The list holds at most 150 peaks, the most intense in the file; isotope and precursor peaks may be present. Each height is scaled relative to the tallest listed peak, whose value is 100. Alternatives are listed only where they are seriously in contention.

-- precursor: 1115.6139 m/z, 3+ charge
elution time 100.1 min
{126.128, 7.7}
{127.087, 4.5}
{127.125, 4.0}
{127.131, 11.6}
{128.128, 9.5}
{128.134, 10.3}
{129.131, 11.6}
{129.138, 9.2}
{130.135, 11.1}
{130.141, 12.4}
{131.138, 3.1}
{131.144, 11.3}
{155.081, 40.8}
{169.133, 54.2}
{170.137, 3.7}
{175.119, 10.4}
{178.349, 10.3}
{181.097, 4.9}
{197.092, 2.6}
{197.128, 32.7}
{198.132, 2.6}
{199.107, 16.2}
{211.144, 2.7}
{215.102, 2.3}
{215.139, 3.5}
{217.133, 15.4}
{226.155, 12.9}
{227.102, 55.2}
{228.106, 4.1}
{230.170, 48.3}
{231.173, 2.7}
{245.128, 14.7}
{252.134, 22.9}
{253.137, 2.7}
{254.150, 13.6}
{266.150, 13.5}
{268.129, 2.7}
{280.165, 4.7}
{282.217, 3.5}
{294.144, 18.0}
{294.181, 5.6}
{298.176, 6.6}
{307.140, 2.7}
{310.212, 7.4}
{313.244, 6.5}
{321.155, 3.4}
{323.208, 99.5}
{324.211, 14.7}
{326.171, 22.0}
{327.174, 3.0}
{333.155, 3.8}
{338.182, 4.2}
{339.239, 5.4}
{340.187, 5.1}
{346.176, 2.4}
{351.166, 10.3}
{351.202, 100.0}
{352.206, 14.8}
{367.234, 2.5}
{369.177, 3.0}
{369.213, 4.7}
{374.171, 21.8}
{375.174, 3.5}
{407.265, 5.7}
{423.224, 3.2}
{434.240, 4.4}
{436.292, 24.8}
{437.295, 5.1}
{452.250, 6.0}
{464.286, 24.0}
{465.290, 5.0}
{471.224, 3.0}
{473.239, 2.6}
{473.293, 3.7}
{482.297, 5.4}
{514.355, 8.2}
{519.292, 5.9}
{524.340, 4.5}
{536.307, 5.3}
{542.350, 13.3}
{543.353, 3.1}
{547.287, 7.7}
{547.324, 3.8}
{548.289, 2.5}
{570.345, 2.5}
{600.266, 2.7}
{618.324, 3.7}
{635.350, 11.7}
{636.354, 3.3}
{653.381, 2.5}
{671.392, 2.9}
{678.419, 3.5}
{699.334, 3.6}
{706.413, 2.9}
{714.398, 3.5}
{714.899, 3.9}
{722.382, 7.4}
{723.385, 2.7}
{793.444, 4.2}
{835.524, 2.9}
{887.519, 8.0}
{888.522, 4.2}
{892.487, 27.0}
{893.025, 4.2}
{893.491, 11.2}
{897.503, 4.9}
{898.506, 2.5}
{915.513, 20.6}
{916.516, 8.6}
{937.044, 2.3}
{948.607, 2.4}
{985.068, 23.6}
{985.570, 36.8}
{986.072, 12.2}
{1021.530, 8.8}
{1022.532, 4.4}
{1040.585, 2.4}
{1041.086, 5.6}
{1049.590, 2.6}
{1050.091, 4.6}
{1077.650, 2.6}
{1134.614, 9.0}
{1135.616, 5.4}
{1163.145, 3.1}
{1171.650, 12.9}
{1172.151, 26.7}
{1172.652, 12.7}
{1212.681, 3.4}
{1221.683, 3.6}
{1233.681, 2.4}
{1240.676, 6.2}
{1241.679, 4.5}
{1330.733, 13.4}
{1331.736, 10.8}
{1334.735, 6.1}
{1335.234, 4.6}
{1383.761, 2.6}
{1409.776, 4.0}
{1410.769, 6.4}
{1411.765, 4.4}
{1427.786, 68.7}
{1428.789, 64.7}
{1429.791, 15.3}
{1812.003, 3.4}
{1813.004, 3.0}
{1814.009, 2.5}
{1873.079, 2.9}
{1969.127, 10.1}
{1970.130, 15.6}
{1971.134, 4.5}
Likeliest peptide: (ac)-ATPGPVIPEVPFEPSK(tmt)PPVIEGLSPTVYR [0.99]
Mods: acetylation on the N-terminus and a TMT 6/10/11-plex tag on K16
Molecular formula: C154[13C]4H247N34[15N]O44
Calculated monoisotopic mass: 3343.8271 Da
Error: -2.2 ppm
Matched intensity: 64%
Source protein: HIG1 domain family member 2A, mitochondrial (HIGD2A, Q9BW72)
Observed mass: 3343.820 Da
Residues the ladder does not order: A1-T2, P3-G4, P5-V10, P11-F12, P14-S15, G22-L23, P25-V27
Ion assignments: 126.128 -> reporter ion, 127.125 -> reporter ion, 127.131 -> reporter ion, 128.128 -> reporter ion, 128.134 -> reporter ion, 129.131 -> reporter ion, 129.138 -> reporter ion, 130.135 -> reporter ion, 130.141 -> reporter ion, 131.138 -> reporter ion, 131.144 -> reporter ion, 175.119 -> y1, 197.092 -> b2-H2O, 215.102 -> b2, 230.170 -> whole tag, 231.173 -> whole tag M+1, 252.134 -> internal PGP, 253.137 -> internal PGP M+1, 254.150 -> internal GPV, 280.165 -> internal LSP-H2O, 294.144 -> b3-H2O, 294.181 -> internal PPV, 298.176 -> internal LSP, 310.212 -> internal PVI, 321.155 -> y2-NH3, 326.171 -> internal PEV, 327.174 -> internal PEV M+1, 338.182 -> y2, 340.187 -> internal IPE, 351.166 -> b4-H2O, 351.202 -> internal PGPV, 352.206 -> internal PGPV M+1, 367.234 -> internal GPVI, 369.177 -> b4, 374.171 -> internal PFE, 375.174 -> internal PFE M+1, 407.265 -> internal PVIP, 423.224 -> internal PEVP, 464.286 -> internal PGPVI, 465.290 -> internal PGPVI M+1, 471.224 -> internal PFEP, 473.239 -> internal EVPF, 524.340 -> internal PSK(tmt)-H2O, 536.307 -> internal PVIPE, 542.350 -> internal PSK(tmt), 543.353 -> internal PSK(tmt) M+1, 547.287 -> b6-H2O, 548.289 -> b6-H2O M+1, 618.324 -> y5-NH3, 635.350 -> y5, 636.354 -> y5 M+1, 671.392 -> internal EPSK(tmt), 699.334 -> internal PEVPFE, 714.398 -> y13^2, 714.899 -> y13^2 M+1, 722.382 -> y6, 723.385 -> y6 M+1, 835.524 -> internal PSK(tmt)PPV, 892.487 -> y8, 893.025 -> y14^2, 893.491 -> y8 M+1, 915.513 -> internal PFEPSK(tmt), 916.516 -> internal PFEPSK(tmt) M+1, 985.068 -> y16^2, 985.570 -> y16^2 M+1, 986.072 -> y16^2 M+2, 1021.530 -> y9, 1022.532 -> y9 M+1, 1040.585 -> y17-H2O^2, 1041.086 -> y17-NH3^2, 1049.590 -> y17^2, 1050.091 -> y17^2 M+1, 1134.614 -> y10, 1135.616 -> y10 M+1, 1163.145 -> y19-NH3^2, 1171.650 -> y19^2, 1172.151 -> y19^2 M+1, 1172.652 -> y19^2 M+2, 1212.681 -> y20-NH3^2, 1233.681 -> y11, 1330.733 -> y12, 1331.736 -> y12 M+1, 1409.776 -> y13-H2O, 1410.769 -> y13-NH3, 1411.765 -> y13-NH3 M+1, 1427.786 -> y13, 1428.789 -> y13 M+1, 1429.791 -> y13 M+2, 1969.127 -> y16, 1970.130 -> y16 M+1, 1971.134 -> y16 M+2

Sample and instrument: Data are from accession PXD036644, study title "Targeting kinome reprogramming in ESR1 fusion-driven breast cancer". Species listed for the study: Homo sapiens and Mus musculus. Cryo-pulverized tumors lysed in 8M urea, LysC/trypsin digested, TMT11 labelled, high-pH RP fractionated (96 to 25 fractions); Fe-NTA phosphopeptide enrichment; Easy-nLC 1200 with Orbitrap Fusion Lumos, HCD. Experimental condition: material: patient-derived xenograft tumor; clinical group: ER-positive breast cancer; fraction: 04. Proteolysis was carried out with trypsin. Fragmentation: HCD.